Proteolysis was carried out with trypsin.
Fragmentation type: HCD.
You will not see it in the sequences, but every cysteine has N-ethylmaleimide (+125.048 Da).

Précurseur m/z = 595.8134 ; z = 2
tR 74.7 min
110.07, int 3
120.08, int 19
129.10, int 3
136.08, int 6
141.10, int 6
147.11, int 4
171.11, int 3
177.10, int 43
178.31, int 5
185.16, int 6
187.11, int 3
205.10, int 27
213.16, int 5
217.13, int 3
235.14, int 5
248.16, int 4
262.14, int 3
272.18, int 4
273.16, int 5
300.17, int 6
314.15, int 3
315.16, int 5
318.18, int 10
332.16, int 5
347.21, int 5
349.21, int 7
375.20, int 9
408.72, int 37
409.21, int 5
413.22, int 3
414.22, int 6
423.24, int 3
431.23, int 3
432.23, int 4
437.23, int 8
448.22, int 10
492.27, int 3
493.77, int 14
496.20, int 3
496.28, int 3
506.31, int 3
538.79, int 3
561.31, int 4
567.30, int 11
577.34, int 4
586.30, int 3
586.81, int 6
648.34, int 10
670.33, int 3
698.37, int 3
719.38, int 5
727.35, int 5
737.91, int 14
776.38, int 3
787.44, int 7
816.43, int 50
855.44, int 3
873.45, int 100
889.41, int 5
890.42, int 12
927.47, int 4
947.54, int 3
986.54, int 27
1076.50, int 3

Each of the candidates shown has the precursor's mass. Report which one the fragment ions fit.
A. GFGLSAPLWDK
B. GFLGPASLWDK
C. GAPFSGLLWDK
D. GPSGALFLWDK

Chosen: B (GFLGPASLWDK).

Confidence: 99%
Identified fragments:
- F immonium, 120.08
- y1-H2O, 129.10
- y1, 147.11
- int LG, 171.11
- a2, 177.10
- b2, 205.10
- y2, 262.14
- b3-H2O, 300.17
- b3, 318.18
- a4, 347.21
- b4, 375.20
- y7 2+, 408.72
- y8 2+, 437.23
- y3, 448.22
- y9 2+, 493.77
- y4, 561.31
- y10 2+, 567.30
- p-H2O 2+, 586.81
- y5, 648.34
- y6, 719.38
- y7, 816.43
- y8-H2O, 855.44
- y8, 873.45
- y9, 986.54